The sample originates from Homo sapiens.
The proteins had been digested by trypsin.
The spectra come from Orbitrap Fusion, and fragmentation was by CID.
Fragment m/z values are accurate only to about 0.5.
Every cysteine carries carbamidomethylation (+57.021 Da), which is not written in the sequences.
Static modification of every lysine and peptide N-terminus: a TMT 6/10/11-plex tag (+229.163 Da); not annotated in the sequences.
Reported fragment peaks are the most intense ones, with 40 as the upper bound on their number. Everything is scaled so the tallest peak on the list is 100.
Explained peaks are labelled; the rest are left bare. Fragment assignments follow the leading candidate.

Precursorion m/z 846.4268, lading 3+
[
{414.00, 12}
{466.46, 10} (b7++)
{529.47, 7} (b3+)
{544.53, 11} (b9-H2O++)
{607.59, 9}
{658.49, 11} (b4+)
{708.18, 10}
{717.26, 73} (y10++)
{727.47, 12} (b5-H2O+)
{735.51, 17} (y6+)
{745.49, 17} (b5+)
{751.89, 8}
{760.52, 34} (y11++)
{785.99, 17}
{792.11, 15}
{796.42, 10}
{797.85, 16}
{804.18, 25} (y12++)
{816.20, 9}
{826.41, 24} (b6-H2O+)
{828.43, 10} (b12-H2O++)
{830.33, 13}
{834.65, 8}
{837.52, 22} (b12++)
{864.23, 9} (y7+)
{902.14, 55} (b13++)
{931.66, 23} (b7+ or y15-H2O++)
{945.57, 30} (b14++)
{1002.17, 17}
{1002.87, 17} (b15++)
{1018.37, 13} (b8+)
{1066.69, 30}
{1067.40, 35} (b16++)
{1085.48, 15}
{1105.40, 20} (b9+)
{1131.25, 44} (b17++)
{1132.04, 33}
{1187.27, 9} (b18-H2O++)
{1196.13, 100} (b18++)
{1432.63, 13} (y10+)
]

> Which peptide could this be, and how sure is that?
SLVESVSSSPNKESNEEEQ
Estimated probability: 0.99

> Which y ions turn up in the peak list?
y6, y7, y10, y11 and y12.

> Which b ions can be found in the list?
b3, b4, b5, b7, b8, b9, b12, b13, b14, b15, b16, b17 and b18.